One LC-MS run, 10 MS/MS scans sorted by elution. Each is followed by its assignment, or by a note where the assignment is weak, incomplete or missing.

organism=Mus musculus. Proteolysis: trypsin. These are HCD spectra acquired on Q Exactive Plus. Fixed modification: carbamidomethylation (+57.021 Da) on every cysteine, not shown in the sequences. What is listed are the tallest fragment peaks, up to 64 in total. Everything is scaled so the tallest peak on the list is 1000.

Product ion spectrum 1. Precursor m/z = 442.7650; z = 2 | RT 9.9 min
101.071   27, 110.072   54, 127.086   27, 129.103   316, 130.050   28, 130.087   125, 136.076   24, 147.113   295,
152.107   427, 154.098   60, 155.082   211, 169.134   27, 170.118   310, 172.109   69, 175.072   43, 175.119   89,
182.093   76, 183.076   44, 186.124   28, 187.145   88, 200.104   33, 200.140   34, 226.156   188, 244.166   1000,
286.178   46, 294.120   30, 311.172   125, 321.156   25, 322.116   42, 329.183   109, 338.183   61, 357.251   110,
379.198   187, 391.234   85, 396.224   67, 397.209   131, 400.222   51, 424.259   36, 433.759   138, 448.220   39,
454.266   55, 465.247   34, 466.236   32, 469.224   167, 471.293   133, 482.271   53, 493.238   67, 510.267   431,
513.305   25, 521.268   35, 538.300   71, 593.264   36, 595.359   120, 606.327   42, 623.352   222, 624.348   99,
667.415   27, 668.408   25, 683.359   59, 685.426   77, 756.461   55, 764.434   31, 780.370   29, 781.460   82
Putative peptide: QAK(+86.04)NLPK
Match probability: 90%
Elemental formula: C39H69N11O12
Bond coverage: 6 of 6
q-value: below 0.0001
Observed mass: 883.515 Da
Annotation: 101.071 is a1, 129.103 is y1-H2O, 130.087 is y1-NH3, 147.113 is y1, 172.109 is a2, 182.093 is b2-H2O, 183.076 is b2-NH3, 200.104 is b2, 226.156 is y2-H2O, 244.166 is y2, 286.178 is internal AK(+86.04), 329.183 is internal K(+86.04)N, 357.251 is y3, 396.224 is b3-H2O, 397.209 is b3-NH3, 400.222 is internal AK(+86.04)N, 433.759 is parent-H2O++, 454.266 is y4-NH3, 471.293 is y4, 510.267 is b4-H2O, 513.305 is internal AK(+86.04)NL, 623.352 is b5-H2O, 685.426 is y5, 756.461 is y6

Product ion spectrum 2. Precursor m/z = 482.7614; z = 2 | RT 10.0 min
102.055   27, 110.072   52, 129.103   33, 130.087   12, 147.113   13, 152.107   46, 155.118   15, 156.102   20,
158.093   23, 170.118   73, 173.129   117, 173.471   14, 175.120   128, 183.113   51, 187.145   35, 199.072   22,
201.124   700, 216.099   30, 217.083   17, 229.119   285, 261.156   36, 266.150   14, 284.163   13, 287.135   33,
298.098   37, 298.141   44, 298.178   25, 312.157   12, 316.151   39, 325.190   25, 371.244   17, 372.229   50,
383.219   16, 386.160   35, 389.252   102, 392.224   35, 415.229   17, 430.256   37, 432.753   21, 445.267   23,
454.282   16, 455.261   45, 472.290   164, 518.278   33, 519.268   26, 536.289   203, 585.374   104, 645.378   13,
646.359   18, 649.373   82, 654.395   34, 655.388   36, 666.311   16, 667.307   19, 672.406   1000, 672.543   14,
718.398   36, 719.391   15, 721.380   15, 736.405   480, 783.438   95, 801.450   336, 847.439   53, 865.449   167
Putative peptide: VESIM(+15.99)K(+86.04)R
Match probability: 90%
Elemental formula: C40H73N11O14S
Bond coverage: 6 of 6
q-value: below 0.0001
From protein: V-type proton ATPase catalytic subunit A (Atp6v1a, P50516)
Position in protein: 302-308
Observed mass: 963.508 Da
Annotation: 102.055 is imm. E, 158.093 is y1-NH3, 175.120 is y1, 199.072 is internal ES-H2O, 201.124 is a2, 217.083 is internal ES, 229.119 is b2, 298.141 is b3-H2O, 316.151 is b3, 325.190 is y4++, 371.244 is y2-H2O, 372.229 is y2-NH3, 389.252 is y2, 472.290 is y3-CH4SO, 518.278 is y3-H2O, 536.289 is y3, 585.374 is y4-CH4SO, 649.373 is y4, 672.406 is y5-CH4SO, 718.398 is y5-H2O, 736.405 is y5, 801.450 is y6-CH4SO, 847.439 is y6-H2O, 865.449 is y6

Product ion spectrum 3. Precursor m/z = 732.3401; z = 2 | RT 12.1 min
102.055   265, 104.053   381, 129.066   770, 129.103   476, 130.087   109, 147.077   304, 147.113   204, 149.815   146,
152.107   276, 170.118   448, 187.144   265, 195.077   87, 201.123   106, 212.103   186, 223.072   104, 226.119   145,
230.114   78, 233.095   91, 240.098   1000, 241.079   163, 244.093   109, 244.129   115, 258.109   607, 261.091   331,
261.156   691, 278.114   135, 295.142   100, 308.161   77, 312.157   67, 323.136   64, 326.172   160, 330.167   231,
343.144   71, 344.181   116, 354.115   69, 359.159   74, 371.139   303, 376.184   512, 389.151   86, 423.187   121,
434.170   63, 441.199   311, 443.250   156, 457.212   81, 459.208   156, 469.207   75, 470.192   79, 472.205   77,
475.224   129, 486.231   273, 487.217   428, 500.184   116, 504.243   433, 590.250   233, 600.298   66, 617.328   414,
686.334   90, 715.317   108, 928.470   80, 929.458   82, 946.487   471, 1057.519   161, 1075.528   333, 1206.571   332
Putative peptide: EQMEK(+86.04)DIQDNK
Match probability: 90%
Elemental formula: C59H98N16O25S
Bond coverage: 8 of 10
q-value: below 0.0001
From protein: Disks large homolog 3 (Dlg3, P70175)
Position in protein: 712-722
Observed mass: 1462.666 Da
Annotation: 102.055 is a1, 104.053 is imm. M, 129.103 is y1-H2O, 130.087 is y1-NH3, 147.113 is y1, 230.114 is a2, 233.095 is internal ME-CO, 240.098 is b2-H2O, 244.093 is internal QD, 244.129 is y2-NH3, 258.109 is b2, 261.091 is internal ME, 261.156 is y2, 326.172 is internal EK(+86.04)-H2O, 330.167 is internal K(+86.04)D, 344.181 is internal EK(+86.04), 359.159 is y3-NH3, 371.139 is b3-H2O, 376.184 is y3, 389.151 is b3, 441.199 is internal EK(+86.04)D-H2O, 443.250 is internal K(+86.04)DI, 457.212 is internal MEK(+86.04)-H2O, 459.208 is internal EK(+86.04)D, 472.205 is b7-NH3++, 475.224 is internal MEK(+86.04), 486.231 is y4-H2O, 487.217 is y4-NH3, 500.184 is b4-H2O, 504.243 is y4, 590.250 is internal MEK(+86.04)D, 600.298 is y5-NH3, 617.328 is y5, 928.470 is y7-H2O, 929.458 is y7-NH3, 946.487 is y7, 1057.519 is y8-H2O, 1075.528 is y8, 1206.571 is y9

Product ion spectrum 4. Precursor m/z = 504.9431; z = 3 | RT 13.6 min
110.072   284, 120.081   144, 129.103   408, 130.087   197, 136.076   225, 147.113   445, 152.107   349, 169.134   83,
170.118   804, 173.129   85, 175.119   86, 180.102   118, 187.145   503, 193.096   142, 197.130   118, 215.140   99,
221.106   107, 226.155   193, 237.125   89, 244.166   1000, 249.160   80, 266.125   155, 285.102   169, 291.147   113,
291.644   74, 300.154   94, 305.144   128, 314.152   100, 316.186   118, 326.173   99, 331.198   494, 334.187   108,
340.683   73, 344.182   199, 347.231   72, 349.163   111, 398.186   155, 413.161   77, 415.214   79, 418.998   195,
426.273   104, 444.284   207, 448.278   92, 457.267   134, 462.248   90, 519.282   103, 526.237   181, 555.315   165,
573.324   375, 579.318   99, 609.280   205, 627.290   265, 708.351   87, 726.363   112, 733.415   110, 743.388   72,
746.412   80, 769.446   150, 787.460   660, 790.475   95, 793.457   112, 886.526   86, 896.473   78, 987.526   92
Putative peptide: IM(+15.99)HQTVK(+86.04)ELSPK
Match probability: 90%
Elemental formula: C66H113N17O21S
Bond coverage: 9 of 11
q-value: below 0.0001
From protein: Hexokinase-1 (Hk1, P17710)
Position in protein: 930-941
Observed mass: 1511.807 Da
Annotation: 110.072 is imm. H, 129.103 is y1-H2O, 130.087 is y1-NH3, 147.113 is y1, 197.130 is b2-CH4SO, 226.155 is y2-H2O, 244.166 is y2, 266.125 is internal HQ, 285.102 is internal M(+15.99)H, 305.144 is b5-H2O++, 314.152 is b5++, 316.186 is internal K(+86.04)E-CO, 326.173 is internal K(+86.04)E-H2O, 331.198 is y3, 334.187 is b3-CH4SO, 344.182 is internal K(+86.04)E, 398.186 is b3, 413.161 is internal M(+15.99)HQ, 426.273 is y4-H2O, 444.284 is y4, 457.267 is internal K(+86.04)EL, 462.248 is b4-CH4SO, 526.237 is b4, 555.315 is y5-H2O, 573.324 is y5, 609.280 is b5-H2O, 627.290 is b5, 708.351 is b6-H2O, 726.363 is b6, 769.446 is y6-H2O, 787.460 is y6, 886.526 is y7

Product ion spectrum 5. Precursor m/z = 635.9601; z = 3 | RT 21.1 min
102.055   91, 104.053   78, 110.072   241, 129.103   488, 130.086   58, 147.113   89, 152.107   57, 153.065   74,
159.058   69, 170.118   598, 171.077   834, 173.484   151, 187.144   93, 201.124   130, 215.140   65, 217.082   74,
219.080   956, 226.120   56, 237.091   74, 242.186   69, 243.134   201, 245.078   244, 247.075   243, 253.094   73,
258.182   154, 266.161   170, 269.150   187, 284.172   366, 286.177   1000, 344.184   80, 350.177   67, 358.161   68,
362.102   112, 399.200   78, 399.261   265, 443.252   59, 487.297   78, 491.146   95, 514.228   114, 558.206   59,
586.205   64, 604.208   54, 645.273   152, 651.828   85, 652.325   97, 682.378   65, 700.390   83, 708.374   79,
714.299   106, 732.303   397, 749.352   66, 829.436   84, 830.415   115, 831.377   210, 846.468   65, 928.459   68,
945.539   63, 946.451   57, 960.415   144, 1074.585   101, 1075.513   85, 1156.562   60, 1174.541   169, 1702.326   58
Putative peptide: DMDELKK(+86.04)EVSMDDHK
Match probability: 90%
Elemental formula: C78H128N20O31S2
Bond coverage: 13 of 14
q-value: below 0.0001
From protein: Sodium/potassium-transporting ATPase subunit alpha-1 (Atp1a1, Q8VDN2)
Position in protein: 31-45
Observed mass: 1904.858 Da
Annotation: 102.055 is imm. E, 104.053 is imm. M, 110.072 is imm. H, 129.103 is y1-H2O, 130.086 is y1-NH3, 147.113 is y1, 219.080 is a2, 247.075 is b2, 266.161 is y2-H2O, 284.172 is y2, 358.161 is internal DEL, 362.102 is b3, 399.200 is y3, 443.252 is internal K(+86.04)EV, 491.146 is b4, 514.228 is y4, 645.273 is y5, 651.828 is y10++, 652.325 is y10++ M+1, 708.374 is y11++, 714.299 is b6-H2O, 732.303 is y6, 830.415 is y13++, 831.377 is y7, 928.459 is b7-H2O, 946.451 is b7, 960.415 is y8, 1075.513 is b8, 1156.562 is b9-H2O, 1174.541 is y9

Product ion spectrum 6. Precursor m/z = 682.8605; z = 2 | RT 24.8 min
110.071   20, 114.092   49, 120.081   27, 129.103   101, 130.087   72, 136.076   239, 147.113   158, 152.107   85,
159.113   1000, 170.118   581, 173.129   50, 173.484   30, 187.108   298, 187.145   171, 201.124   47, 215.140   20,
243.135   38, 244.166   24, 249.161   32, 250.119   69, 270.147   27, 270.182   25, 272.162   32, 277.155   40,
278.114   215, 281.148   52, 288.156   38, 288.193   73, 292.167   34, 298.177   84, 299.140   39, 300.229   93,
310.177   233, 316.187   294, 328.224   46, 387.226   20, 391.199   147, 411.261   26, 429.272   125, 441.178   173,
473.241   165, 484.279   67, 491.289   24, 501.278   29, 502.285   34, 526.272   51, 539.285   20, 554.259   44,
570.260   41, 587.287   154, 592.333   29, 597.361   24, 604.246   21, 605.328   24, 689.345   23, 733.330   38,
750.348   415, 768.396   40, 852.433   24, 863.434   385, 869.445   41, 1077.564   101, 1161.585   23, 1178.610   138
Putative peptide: SVTK(+86.04)IYNYYK
Match probability: 90%
Elemental formula: C65H97N13O19
Bond coverage: 8 of 9
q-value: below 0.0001
From protein: Transaldolase (Taldo1, Q93092)
Position in protein: 216-225
Observed mass: 1363.706 Da
Annotation: 129.103 is y1-H2O, 130.087 is y1-NH3, 136.076 is imm. Y, 147.113 is y1, 159.113 is a2, 173.129 is internal VT-CO, 187.108 is b2, 201.124 is internal VT, 249.161 is internal IY-CO, 250.119 is internal YN-CO, 270.147 is b3-H2O, 277.155 is internal IY, 278.114 is internal YN, 288.156 is b3, 288.193 is internal TK(+86.04)-CO, 292.167 is y2-H2O, 298.177 is internal TK(+86.04)-H2O, 300.229 is internal K(+86.04)I-CO, 310.177 is y2, 316.187 is internal TK(+86.04), 328.224 is internal K(+86.04)I, 391.199 is internal IYN, 411.261 is internal TK(+86.04)I-H2O, 429.272 is internal TK(+86.04)I, 441.178 is internal YNY, 473.241 is y3, 484.279 is b4-H2O, 491.289 is internal K(+86.04)IY, 502.285 is b4, 539.285 is y7++, 554.259 is internal IYNY, 570.260 is y4-NH3, 587.287 is y4, 592.333 is internal TK(+86.04)IY, 597.361 is b5-H2O, 604.246 is internal YNYY, 605.328 is internal K(+86.04)IYN, 750.348 is y5, 863.434 is y6, 1077.564 is y7, 1161.585 is y8-NH3, 1178.610 is y8

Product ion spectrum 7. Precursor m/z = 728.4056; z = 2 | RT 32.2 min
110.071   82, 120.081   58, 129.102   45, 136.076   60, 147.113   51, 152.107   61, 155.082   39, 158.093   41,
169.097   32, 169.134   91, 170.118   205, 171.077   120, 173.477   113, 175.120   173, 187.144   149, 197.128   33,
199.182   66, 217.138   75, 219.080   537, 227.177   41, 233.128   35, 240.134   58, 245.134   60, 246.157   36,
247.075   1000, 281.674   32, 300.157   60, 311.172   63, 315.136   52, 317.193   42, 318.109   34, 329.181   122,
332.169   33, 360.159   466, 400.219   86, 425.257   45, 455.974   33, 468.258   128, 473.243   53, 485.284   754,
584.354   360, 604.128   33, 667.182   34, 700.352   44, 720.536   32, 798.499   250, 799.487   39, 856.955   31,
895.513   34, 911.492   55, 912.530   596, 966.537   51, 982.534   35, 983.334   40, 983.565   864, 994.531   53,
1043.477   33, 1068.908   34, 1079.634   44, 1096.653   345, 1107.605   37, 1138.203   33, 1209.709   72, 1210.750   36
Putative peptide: DMLLANK(+86.04)VPAAAR
Match probability: 90%
Elemental formula: C63H110N18O19S
Bond coverage: 9 of 12
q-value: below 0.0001
From protein: Large ribosomal subunit protein uL10 (Rplp0, P14869)
Position in protein: 100-112
Observed mass: 1454.797 Da
Annotation: 158.093 is y1-NH3, 169.097 is internal PA, 169.134 is internal VP-CO, 175.120 is y1, 197.128 is internal VP, 199.182 is internal LL-CO, 217.138 is internal ML-CO, 219.080 is a2, 227.177 is internal LL, 240.134 is internal PAA, 245.134 is internal ML, 246.157 is y2, 247.075 is b2, 311.172 is internal PAAA, 317.193 is y3, 329.181 is internal NK(+86.04), 360.159 is b3, 400.219 is internal ANK(+86.04), 468.258 is y5-NH3, 473.243 is b4, 485.284 is y5, 584.354 is y6, 912.530 is y8, 966.537 is y9-NH3, 983.565 is y9, 1079.634 is y10-NH3, 1096.653 is y10

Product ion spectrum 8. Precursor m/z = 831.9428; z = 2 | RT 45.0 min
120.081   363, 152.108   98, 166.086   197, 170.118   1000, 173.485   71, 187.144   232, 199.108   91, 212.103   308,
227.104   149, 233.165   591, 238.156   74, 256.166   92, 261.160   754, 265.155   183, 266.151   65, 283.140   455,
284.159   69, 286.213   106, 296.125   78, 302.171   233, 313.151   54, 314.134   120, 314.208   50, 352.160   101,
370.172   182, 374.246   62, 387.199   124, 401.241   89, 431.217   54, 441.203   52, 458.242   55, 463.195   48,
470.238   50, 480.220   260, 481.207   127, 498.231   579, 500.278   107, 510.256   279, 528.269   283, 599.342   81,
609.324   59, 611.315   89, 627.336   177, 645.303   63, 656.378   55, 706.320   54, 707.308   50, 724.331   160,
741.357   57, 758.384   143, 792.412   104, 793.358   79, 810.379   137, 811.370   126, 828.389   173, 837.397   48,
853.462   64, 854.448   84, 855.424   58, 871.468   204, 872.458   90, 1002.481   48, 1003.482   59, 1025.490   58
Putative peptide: FLIPNASQPESK(+86.04)VF
Match probability: 40%
Observed mass: 1661.871 Da
Annotation: 120.081 is imm. F, 166.086 is y1, 233.165 is a2, 261.160 is b2, 265.155 is y2, 283.140 is internal PNA, 296.125 is internal PES-H2O, 313.151 is internal SQP, 314.134 is internal PES, 370.172 is internal PNAS, 374.246 is b3, 401.241 is internal SK(+86.04)V, 431.217 is internal ESK(+86.04), 498.231 is internal PNASQ, 528.269 is internal PESK(+86.04), 627.336 is internal PESK(+86.04)V, 656.378 is b6, 792.412 is y6, 853.462 is b8-H2O, 854.448 is b8-NH3, 871.468 is b8

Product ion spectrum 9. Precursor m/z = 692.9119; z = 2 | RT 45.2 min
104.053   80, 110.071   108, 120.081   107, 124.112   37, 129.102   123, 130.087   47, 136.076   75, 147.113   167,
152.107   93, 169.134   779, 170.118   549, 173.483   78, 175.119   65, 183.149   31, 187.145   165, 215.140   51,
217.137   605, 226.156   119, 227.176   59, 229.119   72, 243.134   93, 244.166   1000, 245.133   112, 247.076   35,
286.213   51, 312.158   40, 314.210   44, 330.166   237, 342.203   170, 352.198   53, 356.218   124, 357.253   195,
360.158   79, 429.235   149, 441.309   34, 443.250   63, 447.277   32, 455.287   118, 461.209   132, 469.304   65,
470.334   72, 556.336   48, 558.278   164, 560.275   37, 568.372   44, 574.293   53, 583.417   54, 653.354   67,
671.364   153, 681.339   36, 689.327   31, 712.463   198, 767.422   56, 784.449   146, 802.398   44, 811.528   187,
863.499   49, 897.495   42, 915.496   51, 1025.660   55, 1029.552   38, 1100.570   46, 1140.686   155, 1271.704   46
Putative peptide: LMDK(+86.04)VELLLPK
Match probability: 90%
Elemental formula: C64H113N13O18S
Bond coverage: 9 of 10
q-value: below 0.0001
From protein: Mitochondrial pyruvate carrier 2 (Mpc2, Q9D023)
Position in protein: 16-26
Observed mass: 1383.809 Da
Annotation: 104.053 is imm. M, 129.102 is y1-H2O, 130.087 is y1-NH3, 147.113 is y1, 217.137 is a2, 226.156 is y2-H2O, 244.166 is y2, 245.133 is b2, 342.203 is internal VEL, 356.218 is internal ELL, 357.253 is y3, 360.158 is b3, 429.235 is internal DK(+86.04)V, 443.250 is internal K(+86.04)VE, 455.287 is internal VELL, 461.209 is internal MDK(+86.04), 469.304 is internal ELLL, 470.334 is y4, 556.336 is internal K(+86.04)VEL, 558.278 is internal DK(+86.04)VE, 560.275 is internal MDK(+86.04)V, 574.293 is b4, 583.417 is y5, 712.463 is y6, 802.398 is b6, 811.528 is y7, 915.496 is b7, 1025.660 is y8, 1140.686 is y9

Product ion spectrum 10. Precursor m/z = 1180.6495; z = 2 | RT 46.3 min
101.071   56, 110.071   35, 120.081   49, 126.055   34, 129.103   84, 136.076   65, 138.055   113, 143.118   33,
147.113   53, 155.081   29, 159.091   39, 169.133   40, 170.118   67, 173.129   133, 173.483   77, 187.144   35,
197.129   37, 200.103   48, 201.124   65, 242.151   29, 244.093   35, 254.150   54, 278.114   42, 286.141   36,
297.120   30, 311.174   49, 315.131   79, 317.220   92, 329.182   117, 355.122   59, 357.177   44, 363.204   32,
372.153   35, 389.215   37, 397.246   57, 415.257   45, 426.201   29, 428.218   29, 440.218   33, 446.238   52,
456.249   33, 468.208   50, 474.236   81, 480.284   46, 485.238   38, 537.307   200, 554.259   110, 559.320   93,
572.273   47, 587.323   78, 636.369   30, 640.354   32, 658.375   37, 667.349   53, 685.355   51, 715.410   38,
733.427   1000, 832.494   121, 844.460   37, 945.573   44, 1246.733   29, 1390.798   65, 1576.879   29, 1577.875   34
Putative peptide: SIQADGLVWGSSK(+86.04)LVPVGYGIK
Match probability: 90%
Elemental formula: C109H174N26O32
Bond coverage: 15 of 21
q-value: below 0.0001
Observed mass: 2359.284 Da
Annotation: 101.071 is imm. Q, 129.103 is y1-H2O, 136.076 is imm. Y, 147.113 is y1, 159.091 is imm. W, 169.133 is internal VP-CO, 173.129 is a2, 197.129 is internal VP, 200.103 is internal QA, 201.124 is b2, 242.151 is internal IQ, 244.093 is internal ADG, 254.150 is internal PVG, 278.114 is internal GYG, 286.141 is internal DGL, 311.174 is b3-H2O, 315.131 is internal QAD, 317.220 is y3, 329.182 is b3, 357.177 is internal ADGL, 372.153 is internal QADG, 397.246 is internal SK(+86.04)L-H2O, 415.257 is internal SK(+86.04)L, 428.218 is internal IQAD, 474.236 is internal PVGYG, 480.284 is y4, 537.307 is y5, 554.259 is b6-H2O, 572.273 is b6, 587.323 is internal PVGYGI, 636.369 is y6, 667.349 is b7-H2O, 685.355 is b7, 733.427 is y7, 832.494 is y8, 945.573 is y9, 1246.733 is y11, 1390.798 is y13, 1576.879 is y14, 1577.875 is y14 M+1